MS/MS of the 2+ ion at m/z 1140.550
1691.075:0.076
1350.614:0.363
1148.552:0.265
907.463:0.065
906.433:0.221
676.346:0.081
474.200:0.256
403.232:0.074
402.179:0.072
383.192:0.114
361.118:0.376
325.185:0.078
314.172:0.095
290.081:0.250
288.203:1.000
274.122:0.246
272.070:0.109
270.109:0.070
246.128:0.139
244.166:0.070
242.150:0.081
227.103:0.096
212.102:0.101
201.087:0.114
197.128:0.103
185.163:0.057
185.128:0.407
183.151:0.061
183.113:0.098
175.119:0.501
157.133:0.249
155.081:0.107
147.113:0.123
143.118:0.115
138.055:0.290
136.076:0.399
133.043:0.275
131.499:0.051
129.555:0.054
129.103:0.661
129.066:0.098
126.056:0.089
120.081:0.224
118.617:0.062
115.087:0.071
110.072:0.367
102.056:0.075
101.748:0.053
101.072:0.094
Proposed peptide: IAEC[+57.0215]LQTISDLETEC[+57.0215]LDLR as its M+1 isotope - fairly confident, 90%
Modifications: carbamidomethylation on C4 and carbamidomethylation on C15; Chemical formula: C94H159N25O36S2; Backbone bonds with an ion: 10 of 18; Source protein: Autophagy-related protein 16-1 (ATG16L1, Q676U5); Measured neutral mass: 2279.085 Da (M+1 peak); Order not shown by the fragments: I1-A2, L5-I8, S9-D10, L11-E12, T13-E14, C15-L16
Identified fragments: 101.072: immonium Q | 102.056: immonium E | 133.043: immonium C(cam) | 157.133: a2 | 175.119: y1 | 185.128: b2 | 288.203: y2 | 314.172: b3 | 361.118: internal AEC[+57.0215] | 402.179: internal C[+57.0215]LQ | 403.232: y3 | 474.200: b4 | 676.346: y5 | 906.433: y7 | 1148.552: y9 | 1350.614: y11

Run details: The sample is from Homo sapiens. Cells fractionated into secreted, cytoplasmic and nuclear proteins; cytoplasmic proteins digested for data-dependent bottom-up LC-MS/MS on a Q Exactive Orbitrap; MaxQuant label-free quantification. Sample details: strain: HUVEC (primary human umbilical vein endothelial cells); material: endothelial cells; extract: cytoplasmic protein fraction; treatment: untreated control; method: Q Exactive, data-dependent acquisition, label-free. Digestion of the proteins employed trypsin. Fragmentation was carried out by HCD.